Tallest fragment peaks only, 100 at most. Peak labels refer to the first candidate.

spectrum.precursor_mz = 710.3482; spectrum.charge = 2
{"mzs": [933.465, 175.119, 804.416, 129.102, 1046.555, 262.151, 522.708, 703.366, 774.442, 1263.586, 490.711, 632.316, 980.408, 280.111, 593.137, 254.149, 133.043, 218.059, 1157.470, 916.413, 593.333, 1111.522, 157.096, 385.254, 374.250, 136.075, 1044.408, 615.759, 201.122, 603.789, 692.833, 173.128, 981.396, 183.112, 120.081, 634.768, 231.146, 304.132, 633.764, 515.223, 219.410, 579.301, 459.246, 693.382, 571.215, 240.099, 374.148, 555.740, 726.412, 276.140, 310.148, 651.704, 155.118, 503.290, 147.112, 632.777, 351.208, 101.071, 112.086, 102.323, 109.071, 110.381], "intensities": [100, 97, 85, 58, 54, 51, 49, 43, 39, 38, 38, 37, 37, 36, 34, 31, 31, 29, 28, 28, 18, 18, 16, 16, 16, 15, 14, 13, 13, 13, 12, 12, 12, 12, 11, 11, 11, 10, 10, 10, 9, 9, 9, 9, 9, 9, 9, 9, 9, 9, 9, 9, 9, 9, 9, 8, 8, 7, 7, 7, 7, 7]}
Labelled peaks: 175.119: y1; 374.250: y3; 503.290: y4; 703.366: y6; 804.416: y7; 933.465: y8; 1046.555: y9; 603.789: y10^2+; 1263.586: y11; 157.096: b2; 374.148: b4; 129.102: a2; 218.059: internal GC[Carbamidomethyl]; 112.086: Imm-R-NH3; 133.043: Imm-C(cam)
Proposed sequence: GVGC[Carbamidomethyl]LETAEEAKR (0.99)
Monoisotopic mass: 1418.6824 Da | Intensity explained: 44% | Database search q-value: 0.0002 | From protein: Myosin-9 (Myh9, Q8VDD5) | Location: 1376-1388 | Species: Mus musculus | Cleavage: one end was not made by the enzyme | Residues the ladder does not order: G1-V2, A8-E9, A11-K12

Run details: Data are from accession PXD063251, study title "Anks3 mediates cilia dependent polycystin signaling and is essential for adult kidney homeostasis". Sample source (organism): Mus musculus. Conditions of this sample: strain: Pkd1 flox/flox; Pax8rtTA; TetOCre; material: primary kidney cell culture; extract: anti-Anks3 immunoprecipitate, 75 kDa gel band. Digestion: trypsin. Data acquired on Q Exactive Plus.